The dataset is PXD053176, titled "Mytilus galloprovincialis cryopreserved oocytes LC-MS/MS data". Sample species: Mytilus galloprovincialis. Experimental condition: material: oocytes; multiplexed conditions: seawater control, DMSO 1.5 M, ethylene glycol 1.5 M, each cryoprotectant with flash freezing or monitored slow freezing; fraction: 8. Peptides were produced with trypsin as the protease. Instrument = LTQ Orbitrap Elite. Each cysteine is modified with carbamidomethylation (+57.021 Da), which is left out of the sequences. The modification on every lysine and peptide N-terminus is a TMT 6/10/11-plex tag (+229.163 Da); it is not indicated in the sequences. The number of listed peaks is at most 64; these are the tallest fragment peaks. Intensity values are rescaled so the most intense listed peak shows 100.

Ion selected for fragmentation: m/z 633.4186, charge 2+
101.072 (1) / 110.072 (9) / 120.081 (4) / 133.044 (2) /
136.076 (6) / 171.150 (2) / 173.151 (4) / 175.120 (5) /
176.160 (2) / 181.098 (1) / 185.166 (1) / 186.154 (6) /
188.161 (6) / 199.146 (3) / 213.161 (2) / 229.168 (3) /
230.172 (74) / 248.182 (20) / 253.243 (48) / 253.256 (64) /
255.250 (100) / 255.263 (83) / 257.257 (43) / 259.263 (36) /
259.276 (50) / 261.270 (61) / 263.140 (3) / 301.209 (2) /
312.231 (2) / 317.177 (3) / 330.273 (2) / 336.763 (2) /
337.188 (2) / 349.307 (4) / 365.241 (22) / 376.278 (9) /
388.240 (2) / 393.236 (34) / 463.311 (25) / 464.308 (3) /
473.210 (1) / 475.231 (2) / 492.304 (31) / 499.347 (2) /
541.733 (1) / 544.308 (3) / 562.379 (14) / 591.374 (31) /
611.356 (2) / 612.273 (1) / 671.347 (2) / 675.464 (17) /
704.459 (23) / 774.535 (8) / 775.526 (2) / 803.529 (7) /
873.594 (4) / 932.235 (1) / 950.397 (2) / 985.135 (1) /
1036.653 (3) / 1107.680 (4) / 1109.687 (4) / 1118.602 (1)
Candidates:
- YVVLVSK	90%
- YVVIVSK	10%
Modifications: only the fixed ones | Precursor mass error: +5.2 ppm | Explained intensity: 34% | Backbone bonds with an ion: 6 of 6
Ions assigned, taking the likeliest candidate: 230.17 = whole tag; 393.24 = b1; 492.30 = b2; 591.37 = b3; 463.31 = y2; 704.46 = b4; 365.24 = a1; 675.46 = y4; 562.38 = y3; 376.28 = y1; 774.54 = y5; 803.53 = b5; 136.08 = imm Y; 873.59 = y6; 464.31 = a2; 312.23 = int VVL